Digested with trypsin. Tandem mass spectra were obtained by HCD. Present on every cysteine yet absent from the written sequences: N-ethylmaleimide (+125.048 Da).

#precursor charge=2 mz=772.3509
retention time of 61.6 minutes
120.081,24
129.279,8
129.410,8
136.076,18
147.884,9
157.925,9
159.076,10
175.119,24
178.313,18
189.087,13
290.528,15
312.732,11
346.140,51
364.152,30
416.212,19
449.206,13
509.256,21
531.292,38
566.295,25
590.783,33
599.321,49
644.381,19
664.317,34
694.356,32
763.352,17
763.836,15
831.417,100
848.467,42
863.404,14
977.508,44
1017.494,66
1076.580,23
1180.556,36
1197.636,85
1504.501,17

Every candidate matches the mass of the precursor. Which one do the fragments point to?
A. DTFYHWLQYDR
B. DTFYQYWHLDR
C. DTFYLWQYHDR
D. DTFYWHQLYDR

Selected: D, DTFYWHQLYDR.

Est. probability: 0.99
Ions assigned: 120.081: imm. F | 136.076: imm. Y | 175.119: y1 | 189.087: a2 | 346.140: b3-H2O | 364.152: b3 | 416.212: y6^2+ | 509.256: y7^2+ | 566.295: y4 | 590.783: y8^2+ | 664.317: y9^2+ | 694.356: y5 | 763.352: precursor-H2O^2+ | 763.836: precursor-NH3^2+ | 831.417: y6 | 1017.494: y7 | 1180.556: y8